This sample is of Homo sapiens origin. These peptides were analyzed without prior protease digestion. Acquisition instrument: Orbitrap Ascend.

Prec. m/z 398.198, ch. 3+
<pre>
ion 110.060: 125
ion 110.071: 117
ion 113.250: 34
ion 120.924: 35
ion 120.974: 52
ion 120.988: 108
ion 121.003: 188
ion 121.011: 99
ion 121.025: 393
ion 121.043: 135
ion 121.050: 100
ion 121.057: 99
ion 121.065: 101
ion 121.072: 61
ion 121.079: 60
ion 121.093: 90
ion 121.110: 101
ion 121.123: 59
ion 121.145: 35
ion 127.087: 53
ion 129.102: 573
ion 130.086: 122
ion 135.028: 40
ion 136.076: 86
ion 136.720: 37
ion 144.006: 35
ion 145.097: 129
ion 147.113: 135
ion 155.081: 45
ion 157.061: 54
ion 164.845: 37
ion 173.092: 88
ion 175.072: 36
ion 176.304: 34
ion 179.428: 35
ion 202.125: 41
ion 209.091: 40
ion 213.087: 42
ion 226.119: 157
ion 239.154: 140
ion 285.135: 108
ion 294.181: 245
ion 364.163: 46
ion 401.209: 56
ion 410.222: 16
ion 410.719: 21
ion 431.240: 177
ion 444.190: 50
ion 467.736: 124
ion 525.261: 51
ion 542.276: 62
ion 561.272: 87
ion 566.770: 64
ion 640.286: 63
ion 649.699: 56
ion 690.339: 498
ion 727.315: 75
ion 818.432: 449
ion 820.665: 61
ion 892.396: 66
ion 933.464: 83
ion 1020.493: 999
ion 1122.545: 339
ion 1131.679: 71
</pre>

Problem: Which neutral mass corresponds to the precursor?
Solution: The value is 1191.572 Da, the product of (m/z − 1.00728) and 3.

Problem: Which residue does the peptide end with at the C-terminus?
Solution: It is lysine (K).

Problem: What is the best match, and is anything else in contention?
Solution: ATSDKMQHFK
Posterior probability: 99%

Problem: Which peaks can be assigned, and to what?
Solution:
* 147.113 = y1
* 294.181 = y2
* 431.240 = y3
* 690.339 = y5
* 818.432 = y6
* 933.464 = y7
* 1020.493 = y8
* 561.272 = y9 2+
* 173.092 = b2
* 129.102 = y1-H2O
* 130.086 = y1-NH3
* 542.276 = y4-NH3
* 401.209 = y6-NH3 2+
* 155.081 = b2-H2O
* 145.097 = a2
* 285.135 = int. HF
* 525.261 = int. KMQH
* 110.071 = immonium H

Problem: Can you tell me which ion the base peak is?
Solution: m/z: 1020.493 | Ion: y8 | Description: the last 8 residues (SDKMQHFK), charge 1+

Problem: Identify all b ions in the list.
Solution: b2.

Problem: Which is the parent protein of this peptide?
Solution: Zinc finger protein 644 (ZNF644, Q9H582), residues 1005 to 1014.

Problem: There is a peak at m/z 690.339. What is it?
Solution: For m/z 690.339, the assignment is y5: the last 5 residues (MQHFK), charge 1+.